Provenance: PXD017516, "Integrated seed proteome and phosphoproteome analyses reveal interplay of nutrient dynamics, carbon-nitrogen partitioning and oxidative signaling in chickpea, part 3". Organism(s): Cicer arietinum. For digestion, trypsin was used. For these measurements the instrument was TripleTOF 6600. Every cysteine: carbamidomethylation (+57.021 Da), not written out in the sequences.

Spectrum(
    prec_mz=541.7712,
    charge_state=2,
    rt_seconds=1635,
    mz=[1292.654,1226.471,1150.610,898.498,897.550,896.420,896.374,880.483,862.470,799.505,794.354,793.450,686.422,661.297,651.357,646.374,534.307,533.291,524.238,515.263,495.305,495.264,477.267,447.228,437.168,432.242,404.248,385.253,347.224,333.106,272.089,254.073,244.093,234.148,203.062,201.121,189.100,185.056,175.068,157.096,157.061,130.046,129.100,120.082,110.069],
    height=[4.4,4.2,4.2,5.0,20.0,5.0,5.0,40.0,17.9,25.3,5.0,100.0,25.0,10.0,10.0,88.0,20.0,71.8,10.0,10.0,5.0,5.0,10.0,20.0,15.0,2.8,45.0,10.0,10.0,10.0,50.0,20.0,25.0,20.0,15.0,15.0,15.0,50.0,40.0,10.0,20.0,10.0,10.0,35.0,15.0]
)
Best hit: DSSFIEGISK - 0.99
Mods: none | Molecular formula: C47H75N11O18 | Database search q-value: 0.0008 | From protein: TBCC domain-containing protein 1 (LOC101498846, A0A1S2Y1N4) | Position in protein: 304-313 | Precursor neutral mass: 1081.528 Da | Residues whose order the peaks leave open: D1-S2, S9-K10
Annotated peaks:
120.082 → immonium F
175.068 → a2
185.056 → b2-H2O
234.148 → y2
272.089 → b3-H2O
347.224 → y3
404.248 → y4
437.168 → b4
533.291 → y5
646.374 → y6
793.450 → y7
862.470 → y8-H2O
880.483 → y8